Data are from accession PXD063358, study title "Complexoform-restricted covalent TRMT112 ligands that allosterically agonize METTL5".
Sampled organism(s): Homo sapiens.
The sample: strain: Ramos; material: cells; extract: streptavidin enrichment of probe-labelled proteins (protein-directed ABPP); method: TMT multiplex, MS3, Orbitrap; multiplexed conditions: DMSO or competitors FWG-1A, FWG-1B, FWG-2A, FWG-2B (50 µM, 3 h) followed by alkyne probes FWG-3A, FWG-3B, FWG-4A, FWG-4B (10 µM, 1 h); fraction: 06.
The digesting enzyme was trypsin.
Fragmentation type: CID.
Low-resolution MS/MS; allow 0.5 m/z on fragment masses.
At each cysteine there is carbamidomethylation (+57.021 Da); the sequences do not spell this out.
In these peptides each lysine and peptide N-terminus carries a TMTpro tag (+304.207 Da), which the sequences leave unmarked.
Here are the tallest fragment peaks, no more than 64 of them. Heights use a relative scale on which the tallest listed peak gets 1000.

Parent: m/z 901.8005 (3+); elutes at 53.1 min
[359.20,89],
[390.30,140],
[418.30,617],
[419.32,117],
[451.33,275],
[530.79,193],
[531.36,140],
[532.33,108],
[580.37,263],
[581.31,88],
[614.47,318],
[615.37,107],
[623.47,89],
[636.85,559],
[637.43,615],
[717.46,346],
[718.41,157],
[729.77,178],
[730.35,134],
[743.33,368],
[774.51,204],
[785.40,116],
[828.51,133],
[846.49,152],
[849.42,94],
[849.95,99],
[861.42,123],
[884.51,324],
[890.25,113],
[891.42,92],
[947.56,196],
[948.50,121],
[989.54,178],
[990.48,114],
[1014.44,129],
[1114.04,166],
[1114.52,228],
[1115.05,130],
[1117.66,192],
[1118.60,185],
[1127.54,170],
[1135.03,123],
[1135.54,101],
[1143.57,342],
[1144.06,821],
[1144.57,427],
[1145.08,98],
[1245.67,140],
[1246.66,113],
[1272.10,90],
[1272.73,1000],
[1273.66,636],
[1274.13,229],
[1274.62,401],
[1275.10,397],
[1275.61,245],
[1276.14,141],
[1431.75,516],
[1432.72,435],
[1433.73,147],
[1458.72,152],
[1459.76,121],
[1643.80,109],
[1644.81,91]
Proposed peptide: LPVCSQQQGEPDLTEHEK (confidence 99%)
PTMs: only the fixed ones | Formula: C103[13C]14H189N27[15N]4O39S | Calculated monoisotopic mass: 2702.3831 Da | Precursor mass error: -1.3 ppm | Protein's organism: Homo sapiens
Interpreted peaks: 390.30 [a1]; 418.30 [b1]; 419.32 [b1 iso1]; 451.33 [y1]; 530.79 [y6++]; 580.37 [y2]; 581.31 [y2 iso1]; 614.47 [b3]; 615.37 [b3 iso1]; 623.47 [b8++]; 636.85 [y8++]; 717.46 [y3]; 718.41 [y3 iso1]; 729.77 [y10++]; 774.51 [b4]; 828.51 [y4-H2O]; 846.49 [y4]; 861.42 [b5]; 947.56 [y5]; 948.50 [y5 iso1]; 989.54 [b6]; 990.48 [b6 iso1]; 1117.66 [b7]; 1127.54 [b17++]; 1143.57 [y17++]; 1245.67 [b8]; 1246.66 [b8 iso1]; 1272.73 [y8]; 1273.66 [y8 iso1]; 1431.75 [b10]; 1432.72 [b10 iso1]; 1458.72 [y10]; 1459.76 [y10 iso1]; 1643.80 [b12]; 1644.81 [b12 iso1]